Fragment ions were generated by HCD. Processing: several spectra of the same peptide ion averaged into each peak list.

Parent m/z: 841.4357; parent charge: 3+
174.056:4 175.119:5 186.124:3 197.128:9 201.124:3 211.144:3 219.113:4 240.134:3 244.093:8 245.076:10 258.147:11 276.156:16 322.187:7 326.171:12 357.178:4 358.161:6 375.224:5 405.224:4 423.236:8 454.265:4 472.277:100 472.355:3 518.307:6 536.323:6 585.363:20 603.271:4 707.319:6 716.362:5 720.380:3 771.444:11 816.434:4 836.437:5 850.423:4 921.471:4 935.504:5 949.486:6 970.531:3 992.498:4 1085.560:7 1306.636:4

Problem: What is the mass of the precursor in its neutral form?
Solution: The m/z less the proton mass (1.00728), all multiplied by 3, is 2521.285 Da.

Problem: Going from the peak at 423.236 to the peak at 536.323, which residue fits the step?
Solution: Taking the difference yields 113.087, in agreement with leucine or isoleucine (L/I), residue mass 113.084.

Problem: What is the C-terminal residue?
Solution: K (lysine).

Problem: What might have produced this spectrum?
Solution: AIHTLWNVLDEL[+31.9898]DQAWLPVEK, very strong

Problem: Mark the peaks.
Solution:
  197.128 internal-PV
  211.144 internal-LP
  244.093 internal-DQ
  245.076 internal-DE
  258.147 y_2-H2O
  276.156 y_2
  322.187 b_3
  326.171 internal-PVE
  358.161 internal-LDE
  375.224 y_3
  405.224 b_4-H2O
  423.236 b_4
  454.265 y_4-H2O
  472.277 y_4
  518.307 b_5-H2O
  536.323 b_5
  585.363 y_5
  771.444 y_6
  836.437 b_7
  935.504 b_8
  970.531 y_8
  1085.560 y_9

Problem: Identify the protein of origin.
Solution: 2,3-bisphosphoglycerate-dependent phosphoglycerate mutase (gpmA, P62707), residues 63 to 83.

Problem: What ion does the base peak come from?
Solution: m/z 472.277 is labelled y_4, which refers to the last 4 residues (PVEK), charge 1+.

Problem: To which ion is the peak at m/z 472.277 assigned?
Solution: m/z 472.277: y_4, the last 4 residues (PVEK), charge 1+.